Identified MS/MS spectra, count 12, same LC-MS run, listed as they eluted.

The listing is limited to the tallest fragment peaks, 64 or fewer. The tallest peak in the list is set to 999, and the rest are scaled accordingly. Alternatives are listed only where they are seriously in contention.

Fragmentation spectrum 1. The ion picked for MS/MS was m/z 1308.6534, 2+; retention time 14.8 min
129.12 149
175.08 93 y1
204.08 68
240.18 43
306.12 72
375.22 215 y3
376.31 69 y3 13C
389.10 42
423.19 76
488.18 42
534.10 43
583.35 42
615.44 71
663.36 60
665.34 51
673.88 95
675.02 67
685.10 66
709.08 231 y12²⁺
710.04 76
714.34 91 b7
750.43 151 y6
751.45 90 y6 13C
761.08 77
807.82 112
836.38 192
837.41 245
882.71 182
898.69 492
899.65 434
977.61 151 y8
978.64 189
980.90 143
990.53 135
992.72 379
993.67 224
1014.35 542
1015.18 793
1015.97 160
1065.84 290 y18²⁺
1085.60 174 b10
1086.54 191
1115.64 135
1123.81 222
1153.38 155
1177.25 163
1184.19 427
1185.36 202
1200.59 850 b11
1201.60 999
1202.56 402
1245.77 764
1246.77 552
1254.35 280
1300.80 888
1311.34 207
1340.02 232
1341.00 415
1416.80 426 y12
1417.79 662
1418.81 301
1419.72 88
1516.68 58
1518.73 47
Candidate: NSGEVVQQKDDPRADVKPYDVTR [90%]
Calculated monoisotopic mass: 2615.2940 Da
Precursor neutral mass: 2615.292 Da
Residues the ladder does not order: N1-V5, V6-Q7, Q8-D10, P12-D15, V16-K17, P18-D20, V21-T22

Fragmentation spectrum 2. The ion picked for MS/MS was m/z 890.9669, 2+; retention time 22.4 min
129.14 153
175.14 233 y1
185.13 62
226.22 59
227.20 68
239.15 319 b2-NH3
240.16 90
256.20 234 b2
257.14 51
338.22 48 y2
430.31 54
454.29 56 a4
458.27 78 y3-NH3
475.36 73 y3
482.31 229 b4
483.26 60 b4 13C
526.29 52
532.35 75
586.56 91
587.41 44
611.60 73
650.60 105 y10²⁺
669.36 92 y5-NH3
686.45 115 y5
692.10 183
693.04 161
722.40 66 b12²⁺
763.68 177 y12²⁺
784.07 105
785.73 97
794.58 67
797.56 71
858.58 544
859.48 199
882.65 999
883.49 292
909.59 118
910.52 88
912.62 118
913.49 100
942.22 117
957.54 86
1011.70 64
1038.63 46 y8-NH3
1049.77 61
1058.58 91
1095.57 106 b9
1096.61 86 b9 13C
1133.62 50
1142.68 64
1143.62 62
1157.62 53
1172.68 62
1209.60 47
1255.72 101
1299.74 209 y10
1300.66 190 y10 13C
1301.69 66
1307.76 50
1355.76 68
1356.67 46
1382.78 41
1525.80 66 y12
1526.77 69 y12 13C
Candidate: VRPEPFQLQPNHYR [90%]
Calculated monoisotopic mass: 1779.9169 Da
Precursor neutral mass: 1779.919 Da
Residues the ladder does not order: V1-R2, P3-E4, P5-Q9, P10-N11

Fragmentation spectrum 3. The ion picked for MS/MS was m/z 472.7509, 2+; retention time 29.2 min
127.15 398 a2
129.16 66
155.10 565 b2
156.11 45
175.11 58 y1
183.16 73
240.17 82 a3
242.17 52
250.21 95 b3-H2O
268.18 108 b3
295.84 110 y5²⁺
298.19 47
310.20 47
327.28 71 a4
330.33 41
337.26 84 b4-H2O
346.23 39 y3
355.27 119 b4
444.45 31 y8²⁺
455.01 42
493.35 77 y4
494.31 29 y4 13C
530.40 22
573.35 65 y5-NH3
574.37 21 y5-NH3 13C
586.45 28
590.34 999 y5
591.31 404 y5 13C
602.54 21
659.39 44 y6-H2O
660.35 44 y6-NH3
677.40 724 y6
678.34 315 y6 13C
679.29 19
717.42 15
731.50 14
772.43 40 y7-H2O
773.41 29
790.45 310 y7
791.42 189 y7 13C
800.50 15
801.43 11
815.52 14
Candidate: GPLSPFNGR [99%]
Calculated monoisotopic mass: 943.4876 Da
Precursor neutral mass: 943.487 Da
Residues the ladder does not order: N7-G8

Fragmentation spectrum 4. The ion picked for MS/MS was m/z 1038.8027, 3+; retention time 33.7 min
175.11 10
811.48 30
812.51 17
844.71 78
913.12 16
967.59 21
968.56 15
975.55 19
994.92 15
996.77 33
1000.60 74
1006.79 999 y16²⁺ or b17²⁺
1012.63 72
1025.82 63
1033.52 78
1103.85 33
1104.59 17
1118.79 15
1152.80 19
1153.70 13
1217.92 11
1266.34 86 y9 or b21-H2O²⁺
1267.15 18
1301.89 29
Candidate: RKISNDMEEMCGILDLYMYEDLNYR [90%]
Calculated monoisotopic mass: 3113.3967 Da
Precursor neutral mass: 3113.386 Da
Residues the ladder does not order: R1-R25

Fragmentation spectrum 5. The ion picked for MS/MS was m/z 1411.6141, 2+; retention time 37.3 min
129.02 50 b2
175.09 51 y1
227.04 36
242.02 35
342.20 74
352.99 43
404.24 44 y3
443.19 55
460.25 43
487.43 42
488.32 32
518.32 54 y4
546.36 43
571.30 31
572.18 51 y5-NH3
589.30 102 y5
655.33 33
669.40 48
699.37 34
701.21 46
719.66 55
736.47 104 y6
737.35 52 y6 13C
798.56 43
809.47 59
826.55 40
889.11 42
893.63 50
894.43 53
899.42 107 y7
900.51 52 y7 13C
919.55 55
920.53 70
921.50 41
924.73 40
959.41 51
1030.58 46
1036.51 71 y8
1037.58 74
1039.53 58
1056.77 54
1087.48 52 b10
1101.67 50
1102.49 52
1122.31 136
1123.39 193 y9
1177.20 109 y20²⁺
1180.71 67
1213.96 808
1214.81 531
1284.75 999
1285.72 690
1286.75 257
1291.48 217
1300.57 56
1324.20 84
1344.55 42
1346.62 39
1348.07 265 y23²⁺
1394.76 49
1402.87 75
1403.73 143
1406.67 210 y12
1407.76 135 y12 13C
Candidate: GAPEDTEEEEEEAPVSSHYFANQTR [90%]
Calculated monoisotopic mass: 2821.1951 Da
Precursor neutral mass: 2821.214 Da
Residues the ladder does not order: G1-A2, P3-D5, T6-E10, E11-A13, P14-S16, Q23-T24

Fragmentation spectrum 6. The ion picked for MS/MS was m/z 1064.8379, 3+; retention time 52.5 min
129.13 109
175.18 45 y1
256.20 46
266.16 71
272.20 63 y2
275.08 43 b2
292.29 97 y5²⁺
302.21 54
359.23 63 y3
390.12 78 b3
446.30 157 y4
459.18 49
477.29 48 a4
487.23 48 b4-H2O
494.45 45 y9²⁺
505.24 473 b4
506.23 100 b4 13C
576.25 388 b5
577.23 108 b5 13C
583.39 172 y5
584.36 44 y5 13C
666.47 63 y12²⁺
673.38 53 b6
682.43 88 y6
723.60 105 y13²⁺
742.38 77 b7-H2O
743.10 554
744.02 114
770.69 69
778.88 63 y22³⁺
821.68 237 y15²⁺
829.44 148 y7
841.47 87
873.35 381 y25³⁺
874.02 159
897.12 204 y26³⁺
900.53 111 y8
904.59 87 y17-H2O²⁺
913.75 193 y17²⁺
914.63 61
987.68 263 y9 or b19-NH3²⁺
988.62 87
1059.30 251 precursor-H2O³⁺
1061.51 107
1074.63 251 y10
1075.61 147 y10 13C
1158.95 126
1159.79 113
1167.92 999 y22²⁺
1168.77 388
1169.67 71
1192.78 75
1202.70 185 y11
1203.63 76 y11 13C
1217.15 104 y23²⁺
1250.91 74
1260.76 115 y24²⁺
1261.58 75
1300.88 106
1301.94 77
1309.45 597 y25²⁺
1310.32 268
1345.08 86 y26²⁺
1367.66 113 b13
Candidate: (-17.03)-QYDDAPSVPRGPTPSPVNEQSSAFVHSSPR [99%]
Calculated monoisotopic mass: 3191.4908 Da
Precursor neutral mass: 3191.492 Da
Residues the ladder does not order: Q1-Y2, P9-T13, P14-S15, P16-V17

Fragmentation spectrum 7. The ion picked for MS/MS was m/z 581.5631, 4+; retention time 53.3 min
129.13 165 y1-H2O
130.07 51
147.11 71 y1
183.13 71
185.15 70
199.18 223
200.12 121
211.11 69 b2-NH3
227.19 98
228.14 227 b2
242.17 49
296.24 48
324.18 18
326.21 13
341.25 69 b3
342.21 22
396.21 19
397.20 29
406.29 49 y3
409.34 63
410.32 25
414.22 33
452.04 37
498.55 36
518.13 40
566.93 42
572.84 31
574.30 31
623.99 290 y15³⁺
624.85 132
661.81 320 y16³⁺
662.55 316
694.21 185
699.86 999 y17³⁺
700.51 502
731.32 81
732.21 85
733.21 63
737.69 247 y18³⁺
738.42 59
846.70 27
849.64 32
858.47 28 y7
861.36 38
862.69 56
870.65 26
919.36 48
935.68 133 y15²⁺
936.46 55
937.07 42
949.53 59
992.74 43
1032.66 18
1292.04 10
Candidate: LNLIGDKLQWFHSHLDMKK [99%]
Calculated monoisotopic mass: 2322.2307 Da
Precursor neutral mass: 2322.223 Da
Residues the ladder does not order: G5-H12, S13-D16, M17-K18

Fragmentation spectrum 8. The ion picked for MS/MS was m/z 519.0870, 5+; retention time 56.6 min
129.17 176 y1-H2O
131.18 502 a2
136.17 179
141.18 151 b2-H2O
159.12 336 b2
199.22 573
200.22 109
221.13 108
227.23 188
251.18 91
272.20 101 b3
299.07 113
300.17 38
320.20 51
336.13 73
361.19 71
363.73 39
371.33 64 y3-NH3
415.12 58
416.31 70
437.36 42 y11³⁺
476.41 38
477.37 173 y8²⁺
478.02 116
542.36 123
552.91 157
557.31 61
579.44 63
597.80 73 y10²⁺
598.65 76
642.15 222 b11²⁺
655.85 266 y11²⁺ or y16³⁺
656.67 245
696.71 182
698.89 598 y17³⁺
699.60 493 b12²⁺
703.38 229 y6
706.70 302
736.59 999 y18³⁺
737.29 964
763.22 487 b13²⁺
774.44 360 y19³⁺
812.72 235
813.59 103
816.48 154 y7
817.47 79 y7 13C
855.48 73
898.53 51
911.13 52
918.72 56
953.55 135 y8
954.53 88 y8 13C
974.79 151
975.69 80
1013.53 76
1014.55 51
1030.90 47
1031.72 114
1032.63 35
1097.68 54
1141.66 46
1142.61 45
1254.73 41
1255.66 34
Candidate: SALIIEQRELEDKIHLGEEQLK [99%]
Calculated monoisotopic mass: 2590.3966 Da
Precursor neutral mass: 2590.399 Da
Residues the ladder does not order: S1-A2, E6-E11, G17-K22

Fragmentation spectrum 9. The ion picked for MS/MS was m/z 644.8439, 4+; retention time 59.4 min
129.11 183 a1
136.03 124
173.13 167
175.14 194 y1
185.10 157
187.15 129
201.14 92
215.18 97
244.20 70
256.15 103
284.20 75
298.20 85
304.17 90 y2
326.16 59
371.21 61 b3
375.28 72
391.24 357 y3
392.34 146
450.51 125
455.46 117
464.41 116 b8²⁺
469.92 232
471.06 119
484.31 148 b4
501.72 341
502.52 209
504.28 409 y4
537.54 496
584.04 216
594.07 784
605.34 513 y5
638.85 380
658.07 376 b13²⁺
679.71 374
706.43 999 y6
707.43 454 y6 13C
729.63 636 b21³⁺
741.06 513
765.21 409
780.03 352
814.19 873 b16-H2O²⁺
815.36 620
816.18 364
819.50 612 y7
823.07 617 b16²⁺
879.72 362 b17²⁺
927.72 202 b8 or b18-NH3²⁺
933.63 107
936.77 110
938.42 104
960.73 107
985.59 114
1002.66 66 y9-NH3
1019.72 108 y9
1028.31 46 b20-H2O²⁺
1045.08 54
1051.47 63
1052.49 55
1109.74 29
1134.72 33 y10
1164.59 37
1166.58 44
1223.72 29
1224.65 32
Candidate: RLTLKDSIGGTGDQDSLLTTLSER [99%]
Calculated monoisotopic mass: 2575.3453 Da
Precursor neutral mass: 2575.346 Da
Residues the ladder does not order: R1-T3, K5-I8, G9-D13

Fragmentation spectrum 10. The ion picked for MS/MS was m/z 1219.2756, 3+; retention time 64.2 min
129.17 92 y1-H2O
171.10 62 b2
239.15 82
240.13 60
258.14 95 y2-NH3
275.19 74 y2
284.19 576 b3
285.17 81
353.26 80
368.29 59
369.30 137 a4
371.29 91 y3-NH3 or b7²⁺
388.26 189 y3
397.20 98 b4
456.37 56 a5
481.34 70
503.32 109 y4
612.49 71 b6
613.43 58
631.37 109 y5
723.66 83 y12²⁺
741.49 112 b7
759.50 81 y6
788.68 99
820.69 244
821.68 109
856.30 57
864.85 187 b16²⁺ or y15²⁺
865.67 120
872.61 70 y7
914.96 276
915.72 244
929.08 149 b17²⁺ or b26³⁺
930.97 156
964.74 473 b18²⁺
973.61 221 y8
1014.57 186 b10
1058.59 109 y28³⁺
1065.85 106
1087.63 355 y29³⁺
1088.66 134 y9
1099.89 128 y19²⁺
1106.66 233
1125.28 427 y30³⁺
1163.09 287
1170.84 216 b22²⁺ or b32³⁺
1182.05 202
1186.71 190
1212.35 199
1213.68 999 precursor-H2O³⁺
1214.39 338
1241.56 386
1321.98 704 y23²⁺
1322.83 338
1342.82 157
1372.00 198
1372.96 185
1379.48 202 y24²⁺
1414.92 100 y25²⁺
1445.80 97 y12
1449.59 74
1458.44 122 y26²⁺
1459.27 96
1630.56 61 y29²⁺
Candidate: LGLLSQESADGYSHLREAPADEDIDTLKQDLQK [99%]
Calculated monoisotopic mass: 3654.8013 Da
Precursor neutral mass: 3654.805 Da
Residues the ladder does not order: L1-G2, G11-H14, L15-A18, P19-D21, E22-I24, Q32-K33

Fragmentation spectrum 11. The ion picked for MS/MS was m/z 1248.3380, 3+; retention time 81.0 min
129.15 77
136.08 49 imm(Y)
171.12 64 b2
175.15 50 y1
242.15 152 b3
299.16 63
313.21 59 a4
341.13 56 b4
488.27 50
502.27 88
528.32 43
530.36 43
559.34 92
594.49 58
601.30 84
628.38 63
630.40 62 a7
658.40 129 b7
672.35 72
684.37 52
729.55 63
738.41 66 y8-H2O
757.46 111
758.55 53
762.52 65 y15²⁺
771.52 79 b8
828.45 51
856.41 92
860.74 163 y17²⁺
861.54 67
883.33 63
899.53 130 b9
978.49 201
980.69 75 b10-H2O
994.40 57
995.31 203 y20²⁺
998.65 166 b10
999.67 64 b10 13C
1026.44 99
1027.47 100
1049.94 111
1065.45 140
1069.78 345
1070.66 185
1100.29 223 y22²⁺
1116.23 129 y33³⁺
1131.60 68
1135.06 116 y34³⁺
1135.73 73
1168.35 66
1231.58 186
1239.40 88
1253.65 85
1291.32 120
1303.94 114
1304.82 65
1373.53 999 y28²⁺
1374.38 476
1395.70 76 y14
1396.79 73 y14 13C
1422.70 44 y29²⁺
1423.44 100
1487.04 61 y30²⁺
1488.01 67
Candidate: VAAVGPYIQVPSTGGFPLPGDPVKPQSLTIASSAAHGR [90%]
Calculated monoisotopic mass: 3741.9842 Da
Precursor neutral mass: 3741.992 Da
Residues the ladder does not order: V1-A2, P6-Y7, P11-F16, P17-L18, P19-D21, P22-V23, P25-G37

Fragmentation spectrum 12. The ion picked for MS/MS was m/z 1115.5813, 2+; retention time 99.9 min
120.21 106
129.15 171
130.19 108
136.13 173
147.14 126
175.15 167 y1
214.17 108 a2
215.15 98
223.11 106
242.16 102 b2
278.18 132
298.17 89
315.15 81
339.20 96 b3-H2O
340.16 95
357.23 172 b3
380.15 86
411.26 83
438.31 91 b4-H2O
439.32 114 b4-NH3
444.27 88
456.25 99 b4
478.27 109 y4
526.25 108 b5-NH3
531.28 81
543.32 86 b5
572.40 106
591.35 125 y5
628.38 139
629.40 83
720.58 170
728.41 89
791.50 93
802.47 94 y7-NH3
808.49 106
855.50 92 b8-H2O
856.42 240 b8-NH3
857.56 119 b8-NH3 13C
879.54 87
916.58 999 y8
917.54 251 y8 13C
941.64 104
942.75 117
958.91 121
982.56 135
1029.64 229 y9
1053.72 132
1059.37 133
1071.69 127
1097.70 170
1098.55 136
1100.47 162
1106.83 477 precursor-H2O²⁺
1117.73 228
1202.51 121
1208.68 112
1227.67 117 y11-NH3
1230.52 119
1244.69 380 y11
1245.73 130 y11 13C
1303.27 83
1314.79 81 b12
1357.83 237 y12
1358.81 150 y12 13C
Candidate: QLDVSSNELQSLPVELCSLR [90%]
Calculated monoisotopic mass: 2229.1311 Da
Precursor neutral mass: 2229.148 Da
Residues the ladder does not order: Q1-L2, S6-E8, Q10-S11, P13-E15, C17-L19

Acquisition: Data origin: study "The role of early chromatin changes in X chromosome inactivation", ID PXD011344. Source organism: Mus musculus. The study examines the order of chromatin and transcription changes during X chromosome loss of activity, induced by doxycycline-driven Xist expression in female mouse embryonic stem cells. To find HDAC3 interaction partners, anti-FLAG immunoprecipitations from endogenously 3xFLAG-tagged HDAC3 cells were compared with untagged parental cells by label-free mass spectrometry, in five replicates each. Conditions of this sample: strain: TX1072 female embryonic stem cell line or derived clone; material: embryonic stem cell nuclear extract; extract: anti-FLAG immunoprecipitation, on-bead digest. The proteins were cleaved with trypsin. Measured on Orbitrap Fusion (HCD). MS2 resolution: low (0.5 m/z tolerance).